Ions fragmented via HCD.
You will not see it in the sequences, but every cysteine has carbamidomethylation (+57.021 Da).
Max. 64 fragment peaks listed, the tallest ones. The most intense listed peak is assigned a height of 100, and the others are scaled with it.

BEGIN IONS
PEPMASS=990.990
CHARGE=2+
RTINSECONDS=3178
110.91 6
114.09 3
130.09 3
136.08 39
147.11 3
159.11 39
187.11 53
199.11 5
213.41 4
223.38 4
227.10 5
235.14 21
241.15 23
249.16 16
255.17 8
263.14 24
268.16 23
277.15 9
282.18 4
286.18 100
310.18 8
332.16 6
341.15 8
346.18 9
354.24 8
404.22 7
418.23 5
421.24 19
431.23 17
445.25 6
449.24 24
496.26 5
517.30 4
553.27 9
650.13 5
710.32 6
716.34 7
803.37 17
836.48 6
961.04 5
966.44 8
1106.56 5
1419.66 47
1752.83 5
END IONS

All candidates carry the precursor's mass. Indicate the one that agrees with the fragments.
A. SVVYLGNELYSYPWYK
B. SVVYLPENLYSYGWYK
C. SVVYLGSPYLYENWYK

B: SVVYLPENLYSYGWYK.

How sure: near certain
Peaks accounted for: {"147.11": "y1", "310.18": "y2", "496.26": "y3", "553.27": "y4", "716.34": "y5", "803.37": "y6", "966.44": "y7", "1419.66": "y11", "710.32": "y11++", "187.11": "b2", "286.18": "b3", "449.24": "b4", "130.09": "y1-NH3", "268.16": "b3-H2O", "431.23": "b4-H2O", "159.11": "a2", "421.24": "a4", "199.11": "PE-CO internal", "227.10": "PE internal", "235.14": "VY-CO internal", "249.16": "YL-CO internal", "263.14": "VY internal", "277.15": "YL internal", "341.15": "PEN internal", "136.08": "imm. Y"}